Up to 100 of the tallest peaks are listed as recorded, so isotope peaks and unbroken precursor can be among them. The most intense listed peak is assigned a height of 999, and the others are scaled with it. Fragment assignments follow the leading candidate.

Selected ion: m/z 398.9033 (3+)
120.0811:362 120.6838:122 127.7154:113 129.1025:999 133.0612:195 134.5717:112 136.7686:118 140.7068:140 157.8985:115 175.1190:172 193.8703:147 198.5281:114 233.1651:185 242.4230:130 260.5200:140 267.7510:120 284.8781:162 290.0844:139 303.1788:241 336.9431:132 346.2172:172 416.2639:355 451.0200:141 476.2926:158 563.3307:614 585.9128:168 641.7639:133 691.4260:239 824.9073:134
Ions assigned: 120.0811 [imm. F]; 175.1190 [y1]; 303.1788 [y2]; 346.2172 [y5²⁺]; 416.2639 [y3]; 476.2926 [y7²⁺]; 563.3307 [y4]; 691.4260 [y5]
Ranking:
1. DKFIKFIQR - 98%
Calculated mass: 1193.6921 Da | Mass error: -3.3 ppm | Matched intensity: 38% | Source protein: DNA replication licensing factor MCM4 (LOC113503128, A0A7E5WIZ7) | Position in protein: 169-177 | Organism: Trichoplusia ni | Measured neutral mass: 1193.688 Da | Order not shown by the fragments: D1-K2, F3-I4

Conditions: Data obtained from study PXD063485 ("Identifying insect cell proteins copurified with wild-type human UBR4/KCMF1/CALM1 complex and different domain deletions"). The material is from Trichoplusia ni. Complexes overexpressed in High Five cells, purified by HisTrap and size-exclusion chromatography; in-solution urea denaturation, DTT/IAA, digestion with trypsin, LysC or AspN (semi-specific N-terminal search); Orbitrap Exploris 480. Digestion protease: Asp-N. Recorded with HCD fragmentation (instrument: Orbitrap Exploris 480).